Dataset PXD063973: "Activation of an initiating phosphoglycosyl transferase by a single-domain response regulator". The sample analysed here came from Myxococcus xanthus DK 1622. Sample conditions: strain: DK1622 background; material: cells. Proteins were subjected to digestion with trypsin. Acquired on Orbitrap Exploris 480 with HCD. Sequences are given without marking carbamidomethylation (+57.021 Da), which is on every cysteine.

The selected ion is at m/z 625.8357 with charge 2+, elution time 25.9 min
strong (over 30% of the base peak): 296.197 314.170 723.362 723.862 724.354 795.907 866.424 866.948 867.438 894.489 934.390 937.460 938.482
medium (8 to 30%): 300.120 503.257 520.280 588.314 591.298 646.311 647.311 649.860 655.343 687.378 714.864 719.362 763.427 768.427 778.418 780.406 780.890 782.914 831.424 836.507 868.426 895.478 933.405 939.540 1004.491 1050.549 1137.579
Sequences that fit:
  LSLAFQTVDEK (99%)
Formula: C56H91N13O19
Theoretical neutral mass: 1249.6554 Da
Error: +1.1 ppm
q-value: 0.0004
Neutral mass: 1249.657 Da
Annotated peaks: 296.197 (b3-H2O), 591.298 (y5), 719.362 (y6), 866.424 (y7), 937.460 (y8), 1050.549 (y9), 1137.579 (y10)
Further peaks fit a co-eluting peptide: SVKPGDALIGLPSSGLHSNGYSLAR, 4+, precursor 624.84. Ions: 655.343 (b7), 768.427 (b8), 867.438 (y8), 1004.491 (y9)